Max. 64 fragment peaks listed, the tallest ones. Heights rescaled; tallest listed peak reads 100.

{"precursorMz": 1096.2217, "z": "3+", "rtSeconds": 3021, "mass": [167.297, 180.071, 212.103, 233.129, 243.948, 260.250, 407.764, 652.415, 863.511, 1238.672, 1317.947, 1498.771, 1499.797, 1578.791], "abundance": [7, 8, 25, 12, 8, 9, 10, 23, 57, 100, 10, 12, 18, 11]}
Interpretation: ALDFLEGLKGEGFAEPNPYPMFPNPPGLLR (confidence 0.60)
Interpreted peaks: int PN (212.10), y6+ (652.42), y8+ (863.51), y11+ (1238.67), y13+ (1498.77)

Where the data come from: Sample from Flavobacterium johnsoniae UW101. Conditions of this sample: strain: UW101; extract: SDS-PAGE gel bands, trypsin digest. Cleavage enzyme: trypsin. Instrument for these spectra: Orbitrap Fusion Lumos.